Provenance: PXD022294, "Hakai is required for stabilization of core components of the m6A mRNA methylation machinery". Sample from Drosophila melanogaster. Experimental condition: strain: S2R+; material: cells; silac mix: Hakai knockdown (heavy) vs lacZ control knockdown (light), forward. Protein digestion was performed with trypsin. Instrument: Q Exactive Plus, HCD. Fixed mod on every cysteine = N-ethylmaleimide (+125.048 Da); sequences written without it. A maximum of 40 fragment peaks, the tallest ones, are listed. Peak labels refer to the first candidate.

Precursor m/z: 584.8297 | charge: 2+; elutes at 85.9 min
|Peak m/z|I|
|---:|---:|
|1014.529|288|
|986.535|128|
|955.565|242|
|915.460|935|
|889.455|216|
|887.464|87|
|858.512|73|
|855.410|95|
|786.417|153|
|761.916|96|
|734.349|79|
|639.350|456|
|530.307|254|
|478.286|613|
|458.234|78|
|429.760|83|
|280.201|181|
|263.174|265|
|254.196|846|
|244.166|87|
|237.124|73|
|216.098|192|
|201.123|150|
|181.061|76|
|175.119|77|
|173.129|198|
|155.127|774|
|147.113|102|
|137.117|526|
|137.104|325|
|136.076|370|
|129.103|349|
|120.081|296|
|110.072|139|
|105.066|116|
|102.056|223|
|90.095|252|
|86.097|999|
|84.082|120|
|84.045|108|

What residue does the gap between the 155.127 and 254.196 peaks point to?
A difference of 99.069 is observed; it matches valine (V), residue mass 99.068.

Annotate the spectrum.
84.045 (E-18 immonium), 86.097 (L/I immonium), 102.056 (E immonium), 120.081 (F immonium), 137.117 (y1-18), 155.127 (y1), 254.196 (y2), 263.174 (b2-17), 280.201 (b2), 458.234 (b7(2+)), 530.307 (y4), 639.350 (b5), 786.417 (b6), 887.464 (a7), 889.455 (y7), 915.460 (b7), 986.535 (a8), 1014.529 (b8)

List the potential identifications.
LR[+10.0083]PFDFEVK[+8.0142] [99%]

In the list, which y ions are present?
y1, y2, y4 and y7.